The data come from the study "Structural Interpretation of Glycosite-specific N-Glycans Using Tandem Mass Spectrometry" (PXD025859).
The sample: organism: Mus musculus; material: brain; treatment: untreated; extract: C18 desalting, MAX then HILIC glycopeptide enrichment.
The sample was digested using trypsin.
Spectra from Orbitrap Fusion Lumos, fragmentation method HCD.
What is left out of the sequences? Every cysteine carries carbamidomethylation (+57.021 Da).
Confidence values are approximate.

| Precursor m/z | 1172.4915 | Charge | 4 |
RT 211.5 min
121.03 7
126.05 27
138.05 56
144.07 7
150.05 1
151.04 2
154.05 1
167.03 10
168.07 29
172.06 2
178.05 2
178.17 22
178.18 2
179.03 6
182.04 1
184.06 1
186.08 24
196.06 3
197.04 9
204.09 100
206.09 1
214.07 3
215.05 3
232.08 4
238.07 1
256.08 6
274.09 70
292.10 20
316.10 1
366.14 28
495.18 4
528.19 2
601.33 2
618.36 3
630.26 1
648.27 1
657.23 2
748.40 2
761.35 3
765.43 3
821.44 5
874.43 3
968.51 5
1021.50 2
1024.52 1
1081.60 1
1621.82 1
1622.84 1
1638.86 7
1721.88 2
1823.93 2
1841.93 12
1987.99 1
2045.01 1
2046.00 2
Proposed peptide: MTQESALIFPFLN(+3048.08)K 90%
Modified residues: an N-glycan of composition HexNAc6Hex5Fuc1NeuAc3 on N13
Molecular formula: C193H308N26O104S
Theoretical neutral mass: 4685.9332 Da
Matched intensity: 74%
Bonds covered: 4 of 13
Observed mass: 4685.937 Da
Order taken from the database: M1-A6, P10-K14
Peak annotations:
121.03 7 (n/a)
126.05 27 (n/a)
138.05 56 (ox HexNAc fragment)
144.07 7 (ox HexNAc fragment)
150.05 1 (n/a)
151.04 2 (n/a)
154.05 1 (n/a)
167.03 10 (n/a)
168.07 29 (ox HexNAc-2H2O)
172.06 2 (n/a)
178.05 2 (n/a)
178.17 22 (n/a)
178.18 2 (n/a)
179.03 6 (n/a)
182.04 1 (n/a)
184.06 1 (n/a)
186.08 24 (ox HexNAc-H2O)
196.06 3 (n/a)
197.04 9 (n/a)
204.09 100 (ox HexNAc)
206.09 1 (n/a)
214.07 3 (n/a)
215.05 3 (n/a)
232.08 4 (n/a)
238.07 1 (n/a)
256.08 6 (n/a)
274.09 70 (ox NeuAc-H2O)
292.10 20 (ox NeuAc)
316.10 1 (n/a)
366.14 28 (ox HexHexNAc)
495.18 4 (n/a)
528.19 2 (ox Hex2HexNAc)
601.33 2 (y5-NH3)
618.36 3 (y5)
630.26 1 (b6-H2O)
648.27 1 (b6)
657.23 2 (ox HexHexNAcNeuAc)
748.40 2 (y6-NH3)
761.35 3 (b7)
765.43 3 (y6)
821.44 5 (n/a)
874.43 3 (b8)
968.51 5 (n/a)
1021.50 2 (b9)
1024.52 1 (n/a)
1081.60 1 (n/a)
1621.82 1 (n/a)
1622.84 1 (n/a)
1638.86 7 (Y0)
1721.88 2 (n/a)
1823.93 2 (n/a)
1841.93 12 (Y1)
1987.99 1 (Y1+Fuc)
2045.01 1 (Y2)
2046.00 2 (Y2 isotope)